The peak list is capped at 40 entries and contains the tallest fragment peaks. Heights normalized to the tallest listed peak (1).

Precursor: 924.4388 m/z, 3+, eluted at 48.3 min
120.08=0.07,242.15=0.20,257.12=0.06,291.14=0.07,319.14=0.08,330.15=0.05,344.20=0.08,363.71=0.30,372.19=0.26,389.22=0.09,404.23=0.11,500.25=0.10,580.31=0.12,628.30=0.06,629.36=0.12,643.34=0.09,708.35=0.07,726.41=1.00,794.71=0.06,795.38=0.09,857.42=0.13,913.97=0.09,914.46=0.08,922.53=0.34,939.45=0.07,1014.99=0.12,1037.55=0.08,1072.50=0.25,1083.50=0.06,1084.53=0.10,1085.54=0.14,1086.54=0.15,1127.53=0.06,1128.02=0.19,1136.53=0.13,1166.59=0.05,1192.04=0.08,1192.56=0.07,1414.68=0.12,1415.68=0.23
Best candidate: (-17.03)-QFLQQDSDLGQFSQEDPVPPAEGKK
Confidence in the match: very likely, 90%
Lower-ranked matches: -
Formula: C122H183N31O43
Bonds covered: 9 of 24
From protein: Protein TESPA1 (TESPA1, A2RU30)
Position in protein: 328-352
Organism: Homo sapiens
Neutral mass: 2770.295 Da
Residues the ladder does not order: Q1-L3, S7-L9, G10-E15, P17-V18, P20-K25
Peak labels:
629.36 y(6)
726.41 y(7)
363.71 y(7)++
922.53 y(9)
1037.55 y(10)
857.42 y(16)++
1014.99 y(19)++
1072.50 y(20)++
1136.53 y(21)++
372.19 b(3)
500.25 b(4)
628.30 b(5)
1127.53 y(21)-H2O++
1128.02 y(21)-NH3++
1192.04 y(22)-NH3++
344.20 a(3)
242.15 internal-LQ
257.12 internal-QQ
389.22 internal-FLQ
580.31 internal-PPAEGK
120.08 immonium F

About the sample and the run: This sample is of Homo sapiens origin. Digestion was done with trypsin. The fragments were produced by HCD.